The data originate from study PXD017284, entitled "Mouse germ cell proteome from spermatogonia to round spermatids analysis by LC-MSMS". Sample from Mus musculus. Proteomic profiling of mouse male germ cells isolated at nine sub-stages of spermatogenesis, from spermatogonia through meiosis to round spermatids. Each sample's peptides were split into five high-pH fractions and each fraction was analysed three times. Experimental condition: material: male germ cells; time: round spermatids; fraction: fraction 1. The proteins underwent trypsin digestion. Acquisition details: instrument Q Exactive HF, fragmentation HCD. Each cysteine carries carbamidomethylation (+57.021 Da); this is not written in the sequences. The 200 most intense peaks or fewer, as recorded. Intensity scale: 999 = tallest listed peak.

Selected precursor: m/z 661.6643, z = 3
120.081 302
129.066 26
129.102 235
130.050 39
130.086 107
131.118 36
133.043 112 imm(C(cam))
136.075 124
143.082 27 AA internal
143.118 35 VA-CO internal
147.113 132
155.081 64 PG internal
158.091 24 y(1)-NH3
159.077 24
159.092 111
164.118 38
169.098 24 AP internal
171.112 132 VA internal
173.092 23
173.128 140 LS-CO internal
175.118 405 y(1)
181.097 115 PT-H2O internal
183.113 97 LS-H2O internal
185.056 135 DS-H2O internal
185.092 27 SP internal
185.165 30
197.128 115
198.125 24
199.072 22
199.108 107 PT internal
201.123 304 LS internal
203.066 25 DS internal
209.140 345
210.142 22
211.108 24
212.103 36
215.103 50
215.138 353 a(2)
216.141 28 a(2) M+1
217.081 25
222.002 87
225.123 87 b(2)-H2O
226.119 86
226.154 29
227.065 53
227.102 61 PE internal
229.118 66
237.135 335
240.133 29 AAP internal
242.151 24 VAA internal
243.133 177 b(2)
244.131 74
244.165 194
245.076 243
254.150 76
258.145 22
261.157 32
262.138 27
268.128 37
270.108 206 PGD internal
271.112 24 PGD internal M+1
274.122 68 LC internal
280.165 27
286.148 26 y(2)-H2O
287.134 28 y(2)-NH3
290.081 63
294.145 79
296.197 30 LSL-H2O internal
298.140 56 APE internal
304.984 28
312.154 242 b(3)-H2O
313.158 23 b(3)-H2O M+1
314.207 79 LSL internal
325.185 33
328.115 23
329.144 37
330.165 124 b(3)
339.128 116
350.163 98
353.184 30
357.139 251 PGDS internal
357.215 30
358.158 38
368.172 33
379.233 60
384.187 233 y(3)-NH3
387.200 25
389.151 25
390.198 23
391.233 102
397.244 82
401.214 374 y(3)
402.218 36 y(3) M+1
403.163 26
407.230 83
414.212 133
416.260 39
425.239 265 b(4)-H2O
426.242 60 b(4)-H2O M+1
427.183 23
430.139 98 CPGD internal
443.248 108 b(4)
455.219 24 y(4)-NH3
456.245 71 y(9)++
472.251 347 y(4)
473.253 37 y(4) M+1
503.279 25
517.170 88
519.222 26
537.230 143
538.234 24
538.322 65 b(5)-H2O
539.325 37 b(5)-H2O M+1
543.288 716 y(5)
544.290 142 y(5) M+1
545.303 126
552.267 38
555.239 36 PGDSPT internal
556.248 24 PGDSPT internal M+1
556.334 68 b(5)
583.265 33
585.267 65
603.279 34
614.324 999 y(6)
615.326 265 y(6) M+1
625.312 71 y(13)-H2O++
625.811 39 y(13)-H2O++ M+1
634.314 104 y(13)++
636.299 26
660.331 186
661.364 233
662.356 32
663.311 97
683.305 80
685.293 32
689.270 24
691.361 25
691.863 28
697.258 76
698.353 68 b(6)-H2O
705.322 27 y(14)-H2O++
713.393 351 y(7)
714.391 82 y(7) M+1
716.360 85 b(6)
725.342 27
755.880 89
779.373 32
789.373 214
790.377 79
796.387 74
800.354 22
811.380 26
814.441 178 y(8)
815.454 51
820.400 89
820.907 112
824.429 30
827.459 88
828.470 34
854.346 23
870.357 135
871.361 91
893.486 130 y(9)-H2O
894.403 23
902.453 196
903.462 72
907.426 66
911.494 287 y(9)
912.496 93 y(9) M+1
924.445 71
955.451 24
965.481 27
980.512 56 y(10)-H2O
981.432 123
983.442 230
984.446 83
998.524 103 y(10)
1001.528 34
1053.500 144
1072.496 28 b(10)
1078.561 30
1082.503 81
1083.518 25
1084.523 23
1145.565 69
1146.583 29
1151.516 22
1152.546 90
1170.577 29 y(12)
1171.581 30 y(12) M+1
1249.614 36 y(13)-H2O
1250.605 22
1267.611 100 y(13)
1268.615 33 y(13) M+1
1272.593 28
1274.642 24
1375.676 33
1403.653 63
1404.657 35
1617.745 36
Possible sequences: {"ELSLLCPGDSPTVAAAPER": "99%"}
Formula: C84H139N23O30S
Matched intensity: 52%
Bonds covered: 15 of 18
Protein: Actin-like protein 7B (Actl7b, Q9QY83)
Residues: 361-379
Species: Mus musculus
Order not shown by the fragments: E1-L2, G8-D9, P17-E18